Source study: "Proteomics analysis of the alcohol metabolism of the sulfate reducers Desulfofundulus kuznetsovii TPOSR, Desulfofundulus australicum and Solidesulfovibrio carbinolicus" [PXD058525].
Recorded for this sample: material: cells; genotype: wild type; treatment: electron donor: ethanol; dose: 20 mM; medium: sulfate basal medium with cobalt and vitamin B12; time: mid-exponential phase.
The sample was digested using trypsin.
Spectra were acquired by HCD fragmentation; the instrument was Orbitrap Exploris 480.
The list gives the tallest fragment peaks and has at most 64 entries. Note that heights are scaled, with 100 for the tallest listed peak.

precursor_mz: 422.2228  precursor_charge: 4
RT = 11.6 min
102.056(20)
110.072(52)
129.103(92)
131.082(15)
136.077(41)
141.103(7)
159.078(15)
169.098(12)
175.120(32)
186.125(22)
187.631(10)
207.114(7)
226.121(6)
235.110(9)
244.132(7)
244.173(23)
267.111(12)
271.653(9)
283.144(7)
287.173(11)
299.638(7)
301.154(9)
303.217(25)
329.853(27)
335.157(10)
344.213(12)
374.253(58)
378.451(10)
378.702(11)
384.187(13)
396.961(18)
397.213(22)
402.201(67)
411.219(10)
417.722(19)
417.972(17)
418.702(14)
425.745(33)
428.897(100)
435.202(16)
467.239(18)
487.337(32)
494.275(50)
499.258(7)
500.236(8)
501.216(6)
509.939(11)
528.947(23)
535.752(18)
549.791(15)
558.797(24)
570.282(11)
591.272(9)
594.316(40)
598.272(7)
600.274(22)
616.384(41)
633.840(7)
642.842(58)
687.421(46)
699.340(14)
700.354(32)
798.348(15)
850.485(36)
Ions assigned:
175.120: y1 +R
303.217: y2 +K
374.253: y3 +A
187.631: y3^2+
487.337: y4 +L
244.173: y4^2+
616.384: y5 +E
687.421: y6 +A
344.213: y6^2+
850.485: y7 +Y
425.745: y7^2+
494.275: y8^2+ +H
329.853: y8^3+
558.797: y9^2+ +E
594.316: y10^2+ +A
642.842: y11^2+ +P
428.897: y11^3+
700.354: y12^2+ +D
467.239: y12^3+
509.939: y13^3+ +K
528.947: y14^3+ +G
396.961: y14^4+
159.078: b2 +TG
287.173: b3 +K
402.201: b4 +D
499.258: b5 +P
699.340: b7 +AE
418.702: b8^2+ +H
500.236: b9^2+ +Y
535.752: b10^2+ +A
600.274: b11^2+ +E
549.791: y9-H2O^2+
633.840: y11-H2O^2+
384.187: b4-H2O
591.272: b11-H2O^2+
131.082: a2
417.722: precursor-H2O^4+
141.103: internal PA-CO
169.098: internal PA
186.125: internal GK
207.114: internal YA-CO
235.110: internal YA
244.132: internal KD
267.111: internal EH
301.154: internal GKD
435.202: internal PAEH
501.216: internal AEHY
102.056: E immonium
110.072: H immonium
136.077: Y immonium
397.213: y14^4+ iso1
417.972: precursor-H2O^4+ iso1
Best match: TGKDPAEHYAELAKR - 99%
Elemental formula: C73H116N22O24; Calculated mass: 1684.8533 Da; Intensity explained: 87%; Backbone bonds with an ion: 14 of 14; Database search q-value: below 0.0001; Observed mass: 1684.862 Da